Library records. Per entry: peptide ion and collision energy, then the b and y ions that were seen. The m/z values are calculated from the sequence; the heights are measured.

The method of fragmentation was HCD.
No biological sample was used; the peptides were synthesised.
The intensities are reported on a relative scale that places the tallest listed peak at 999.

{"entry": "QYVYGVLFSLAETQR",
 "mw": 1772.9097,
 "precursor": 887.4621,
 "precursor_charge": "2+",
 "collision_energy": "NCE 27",
 "peak_list": [[175.119,50,"y1"],[292.129,470,"b2"],[303.178,40,"y2"],[391.198,589,"b3"],[404.225,130,"y3"],[533.268,150,"y4"],[554.261,80,"b4"],[604.305,270,"y5"],[611.282,90,"b5"],[710.351,160,"b6"],[717.389,190,"y6"],[804.421,579,"y7"],[823.435,100,"b7"],[951.489,849,"y8"],[970.503,50,"b8"],[1057.535,20,"b9"],[1064.573,999,"y9"],[1163.642,180,"y10"],[1220.663,579,"y11"],[1383.727,569,"y12"],[1482.795,220,"y13"]]}

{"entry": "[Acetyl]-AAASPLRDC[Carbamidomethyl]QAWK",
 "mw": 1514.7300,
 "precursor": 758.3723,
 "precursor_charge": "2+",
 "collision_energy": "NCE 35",
 "peak_list": [[147.113,480,"y1"],[185.092,999,"b2"],[256.129,689,"b3"],[333.192,410,"y2"],[343.161,120,"b4"],[404.229,170,"y3"],[587.295,90,"y9 2+"],[824.426,130,"b8"],[984.457,130,"b9"],[1112.515,180,"b10"],[1173.583,310,"y9"],[1183.552,470,"b11"],[1260.615,140,"y10"],[1331.652,120,"y11"]]}

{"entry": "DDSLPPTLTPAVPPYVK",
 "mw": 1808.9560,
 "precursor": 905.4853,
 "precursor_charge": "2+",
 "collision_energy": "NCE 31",
 "peak_list": [[147.113,50,"y1"],[231.061,60,"b2"],[246.181,40,"y2"],[318.093,100,"b3"],[409.245,60,"y3"],[486.282,10,"y9 2+"],[506.297,50,"y4"],[603.350,569,"y5"],[641.874,40,"y12 2+"],[690.400,999,"y13 2+"],[702.419,20,"y6"],[839.415,20,"b8"],[870.508,200,"y8"],[940.462,10,"b9"],[971.556,60,"y9"],[1084.640,30,"y10"],[1185.688,20,"y11"],[1282.741,80,"y12"],[1379.793,160,"y13"]]}

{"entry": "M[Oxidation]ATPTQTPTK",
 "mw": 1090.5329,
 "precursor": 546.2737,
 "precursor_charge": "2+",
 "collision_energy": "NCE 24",
 "peak_list": [[147.113,30,"y1"],[219.080,619,"b2"],[320.127,310,"b3"],[345.213,80,"y3"],[386.714,50,"y7 2+"],[437.237,40,"y8 2+"],[446.261,50,"y4"],[574.320,20,"y5"],[675.367,40,"y6"],[772.420,999,"y7"],[873.468,290,"y8"],[944.505,40,"y9"]]}

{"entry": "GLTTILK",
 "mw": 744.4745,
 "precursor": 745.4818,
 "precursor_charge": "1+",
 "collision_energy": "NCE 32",
 "peak_list": [[147.113,354,"y1"],[171.113,290,"b2"],[260.197,999,"y2"],[272.160,419,"b3"],[373.208,902,"b4"],[373.281,580,"y3"],[474.329,451,"y4"],[486.292,709,"b5"],[575.376,354,"y5"],[599.376,193,"b6"]]}